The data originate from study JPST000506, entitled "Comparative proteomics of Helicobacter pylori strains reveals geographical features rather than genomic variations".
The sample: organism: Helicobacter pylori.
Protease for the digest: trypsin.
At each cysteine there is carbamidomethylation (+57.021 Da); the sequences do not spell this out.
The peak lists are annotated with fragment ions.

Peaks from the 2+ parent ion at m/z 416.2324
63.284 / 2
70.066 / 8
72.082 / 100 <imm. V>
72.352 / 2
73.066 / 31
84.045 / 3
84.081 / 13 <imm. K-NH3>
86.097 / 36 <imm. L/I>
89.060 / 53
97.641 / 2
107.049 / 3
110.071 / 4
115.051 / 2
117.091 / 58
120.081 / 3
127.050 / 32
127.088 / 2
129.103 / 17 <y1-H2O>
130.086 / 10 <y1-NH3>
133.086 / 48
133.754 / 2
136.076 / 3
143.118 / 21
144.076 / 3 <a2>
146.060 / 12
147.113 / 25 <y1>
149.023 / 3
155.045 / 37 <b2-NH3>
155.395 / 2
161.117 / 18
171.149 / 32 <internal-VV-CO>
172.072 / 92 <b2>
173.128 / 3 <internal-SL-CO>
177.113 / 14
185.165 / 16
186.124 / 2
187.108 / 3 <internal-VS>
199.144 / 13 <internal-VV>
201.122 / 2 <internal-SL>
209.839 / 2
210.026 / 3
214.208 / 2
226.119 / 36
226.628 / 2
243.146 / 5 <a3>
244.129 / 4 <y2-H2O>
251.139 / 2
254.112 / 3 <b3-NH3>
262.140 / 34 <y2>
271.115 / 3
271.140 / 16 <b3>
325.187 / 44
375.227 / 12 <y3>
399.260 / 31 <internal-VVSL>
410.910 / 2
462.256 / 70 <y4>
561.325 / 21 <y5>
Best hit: GNVVSLDK 0.99
Modifications: none; Calculated mass: 830.4498 Da; Error: +0.6 ppm; Matched intensity: 57%; Bonds covered: 6 of 7; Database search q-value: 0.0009; Source protein: Isoleucine--tRNA ligase (ileS, P56456); Protein positions: 616-623; Species: Helicobacter pylori; Observed mass: 830.450 Da